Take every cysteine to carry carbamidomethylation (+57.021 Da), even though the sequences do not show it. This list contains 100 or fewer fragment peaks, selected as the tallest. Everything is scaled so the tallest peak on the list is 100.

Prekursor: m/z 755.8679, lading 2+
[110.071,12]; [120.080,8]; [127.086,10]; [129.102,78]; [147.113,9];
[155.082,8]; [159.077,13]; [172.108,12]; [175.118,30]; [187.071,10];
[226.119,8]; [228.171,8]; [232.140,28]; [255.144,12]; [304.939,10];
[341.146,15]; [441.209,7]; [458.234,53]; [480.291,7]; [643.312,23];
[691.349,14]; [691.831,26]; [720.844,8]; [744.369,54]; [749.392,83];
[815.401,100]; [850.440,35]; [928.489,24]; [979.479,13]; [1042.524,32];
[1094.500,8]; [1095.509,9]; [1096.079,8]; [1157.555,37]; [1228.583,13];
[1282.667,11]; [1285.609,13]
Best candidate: AGPGADNLATGQPEGR 99%
Calculated mass: 1509.7172 Da
Precursor mass error: +2.7 ppm
Cleavages seen: 12 of 15
Protein: Conserved oligomeric Golgi complex subunit 2 (DPMN_093199, A0A9D4R0N9)
Location: 489-504
Order taken from the database: A1-G2, G11-Q12, P13-E14
Interpreted peaks: GP-CO internal at 127.086, GP internal at 155.082, TG internal at 159.077, y1+ at 175.118, AD internal at 187.071, b3+ at 226.119, y2+ at 232.140, PGAD internal at 341.146, y4-NH3+ at 441.209, y4+ at 458.234, y6+ at 643.312, y14++ at 691.831, y7+ at 744.369, y8+ at 815.401, y9+ at 928.489, y10+ at 1042.524, y11+ at 1157.555, y12+ at 1228.583, y13+ at 1285.609

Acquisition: The sample was obtained from Dreissena polymorpha. The proteins were cleaved with trypsin. What were the spectra measured on? Q Exactive.